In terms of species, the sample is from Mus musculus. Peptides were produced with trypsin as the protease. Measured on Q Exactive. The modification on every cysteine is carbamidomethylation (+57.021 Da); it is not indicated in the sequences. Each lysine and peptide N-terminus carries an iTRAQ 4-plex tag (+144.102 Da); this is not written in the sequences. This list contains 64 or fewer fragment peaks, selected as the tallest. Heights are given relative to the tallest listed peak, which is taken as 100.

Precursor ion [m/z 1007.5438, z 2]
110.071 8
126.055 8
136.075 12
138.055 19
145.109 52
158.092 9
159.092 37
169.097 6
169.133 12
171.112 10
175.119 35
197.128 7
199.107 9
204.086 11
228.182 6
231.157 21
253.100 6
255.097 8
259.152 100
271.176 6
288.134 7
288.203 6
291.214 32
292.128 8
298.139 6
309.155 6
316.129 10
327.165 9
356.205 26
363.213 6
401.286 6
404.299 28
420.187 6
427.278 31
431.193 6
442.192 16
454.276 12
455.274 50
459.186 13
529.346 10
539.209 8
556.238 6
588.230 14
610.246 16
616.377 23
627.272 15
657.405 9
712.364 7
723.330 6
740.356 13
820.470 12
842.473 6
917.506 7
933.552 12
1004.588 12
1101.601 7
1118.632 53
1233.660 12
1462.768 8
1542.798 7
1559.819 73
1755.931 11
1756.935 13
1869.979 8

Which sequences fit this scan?
NPVPTQDNALYQQLLR (confidence 99%)

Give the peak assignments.
imm(Y) at 136.075; tag ion at 145.109; y1-NH3 at 158.092; int PV-CO at 169.133; int PT-CO at 171.112; y1 at 175.119; int PV at 197.128; int PT at 199.107; a1 at 231.157; b1 at 259.152; y2-NH3 at 271.176; y2 at 288.203; int YQ at 292.128; int PTQ-H2O at 309.155; int PTQ at 327.165; b2 at 356.205; y3 at 401.286; int YQQ at 420.187; a3 at 427.278; int PTQD at 442.192; b3 at 455.274; int TQDN at 459.186; y4 at 529.346; int PTQDN at 556.238; int PTQDNA at 627.272; y5 at 657.405; y6 at 820.470; y7 at 933.552; y8 at 1004.588; y9-NH3 at 1101.601; y9 at 1118.632; y10 at 1233.660; y12 at 1462.768; y13-NH3 at 1542.798; y13 at 1559.819; y15 at 1755.931; y15 13C at 1756.935

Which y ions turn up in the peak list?
y1, y2, y3, y4, y5, y6, y7, y8, y9, y10, y12, y13 and y15.

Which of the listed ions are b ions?
b1, b2 and b3.